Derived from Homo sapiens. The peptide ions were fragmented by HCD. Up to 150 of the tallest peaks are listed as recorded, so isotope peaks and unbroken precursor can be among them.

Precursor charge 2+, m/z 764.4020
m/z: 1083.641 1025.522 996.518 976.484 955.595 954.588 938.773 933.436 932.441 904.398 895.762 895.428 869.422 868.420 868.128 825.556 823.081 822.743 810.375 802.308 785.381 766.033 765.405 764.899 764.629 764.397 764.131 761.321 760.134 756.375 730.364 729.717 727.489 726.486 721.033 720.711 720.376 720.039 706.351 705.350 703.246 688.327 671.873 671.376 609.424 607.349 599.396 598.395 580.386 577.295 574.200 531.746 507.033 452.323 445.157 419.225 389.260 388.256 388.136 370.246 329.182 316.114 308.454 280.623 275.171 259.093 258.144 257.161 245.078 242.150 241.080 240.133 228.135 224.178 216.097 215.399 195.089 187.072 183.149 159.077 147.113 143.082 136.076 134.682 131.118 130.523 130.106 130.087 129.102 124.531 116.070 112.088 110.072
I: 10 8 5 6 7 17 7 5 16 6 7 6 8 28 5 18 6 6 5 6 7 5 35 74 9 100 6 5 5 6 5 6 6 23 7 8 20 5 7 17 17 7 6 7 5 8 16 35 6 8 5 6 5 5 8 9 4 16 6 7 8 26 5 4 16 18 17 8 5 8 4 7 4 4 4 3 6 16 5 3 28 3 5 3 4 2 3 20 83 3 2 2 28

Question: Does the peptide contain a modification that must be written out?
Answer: No, none to report.

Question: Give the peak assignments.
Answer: 147.11 [y_1+ +K]; 275.17 [y_2+ +Q]; 388.26 [y_3+ +L]; 598.40 [y_5+ +PI]; 726.49 [y_6+ +K]; 825.56 [y_7+ +V]; 1083.64 [y_9+ +EE]; 187.07 [b_2+ +AD]; 316.11 [b_3+ +E]; 445.16 [b_4+ +E]; 574.20 [b_5+ +E]; 703.25 [b_6+ +E]; 802.31 [b_7+ +V]; 129.10 [y_1-H2O+]; 130.09 [y_1-NH3+]; 257.16 [y_2-H2O+]; 258.14 [y_2-NH3+]; 370.25 [y_3-H2O+]; 159.08 [a_2+]; 764.40 [parent++]; 388.14 [int(EEE)]; 452.32 [int(KPIL)]; 130.11 [y_1-H2O+ M+1]; 389.26 [y_3+ M+1]; 599.40 [y_5+ M+1]; 727.49 [y_6+ M+1]; 764.90 [parent++ M+1]; 765.41 [parent++ M+2]

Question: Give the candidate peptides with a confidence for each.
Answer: {"ADEEEEVKPILQK": "99%"}